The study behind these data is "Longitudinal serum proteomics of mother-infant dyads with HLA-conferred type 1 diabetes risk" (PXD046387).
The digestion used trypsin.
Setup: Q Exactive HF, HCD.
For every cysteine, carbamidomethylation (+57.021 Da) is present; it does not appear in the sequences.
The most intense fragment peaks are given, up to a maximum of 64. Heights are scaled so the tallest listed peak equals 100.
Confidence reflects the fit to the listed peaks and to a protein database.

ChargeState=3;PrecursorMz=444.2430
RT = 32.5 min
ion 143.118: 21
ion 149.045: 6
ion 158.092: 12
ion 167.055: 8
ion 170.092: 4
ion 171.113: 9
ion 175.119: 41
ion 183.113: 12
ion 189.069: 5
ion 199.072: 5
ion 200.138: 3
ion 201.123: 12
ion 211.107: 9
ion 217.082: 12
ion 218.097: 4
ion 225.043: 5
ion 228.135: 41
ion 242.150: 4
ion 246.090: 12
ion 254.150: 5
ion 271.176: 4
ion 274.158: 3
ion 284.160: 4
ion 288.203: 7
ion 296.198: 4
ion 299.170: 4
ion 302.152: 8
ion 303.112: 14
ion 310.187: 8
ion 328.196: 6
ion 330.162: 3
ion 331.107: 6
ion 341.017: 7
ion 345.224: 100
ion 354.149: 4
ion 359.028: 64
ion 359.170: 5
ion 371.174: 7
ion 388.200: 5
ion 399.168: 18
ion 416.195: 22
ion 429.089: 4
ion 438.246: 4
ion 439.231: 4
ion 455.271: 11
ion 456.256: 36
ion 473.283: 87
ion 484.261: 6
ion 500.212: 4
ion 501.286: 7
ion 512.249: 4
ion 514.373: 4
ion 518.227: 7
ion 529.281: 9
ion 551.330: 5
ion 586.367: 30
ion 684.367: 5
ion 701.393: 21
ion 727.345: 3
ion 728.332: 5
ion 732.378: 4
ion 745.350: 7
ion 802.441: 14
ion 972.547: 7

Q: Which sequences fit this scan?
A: LNMGITDLQGLR (99%)

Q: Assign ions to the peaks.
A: 143.118 is internal GI-CO; 158.092 is y1-NH3+; 171.113 is internal GI; 175.119 is y1+; 189.069 is internal MG; 199.072 is internal TD-H2O; 200.138 is a2+; 211.107 is b2-NH3+; 217.082 is internal TD; 218.097 is internal NM-CO; 228.135 is b2+; 242.150 is internal LQ; 246.090 is internal NM; 271.176 is y2-NH3+; 288.203 is y2+; 299.170 is internal LQG; 302.152 is internal MGI; 303.112 is internal NMG; 328.196 is y3-NH3+; 345.224 is y3+; 359.170 is b3+; 388.200 is a4+; 399.168 is b4-NH3+; 416.195 is b4+; 455.271 is y4-H2O+; 456.256 is y4-NH3+; 473.283 is y4+; 501.286 is a5+; 512.249 is b5-NH3+; 529.281 is b5+; 586.367 is y5+; 684.367 is y6-NH3+; 701.393 is y6+; 727.345 is b7-H2O+; 728.332 is b7-NH3+; 745.350 is b7+; 802.441 is y7+; 972.547 is y9+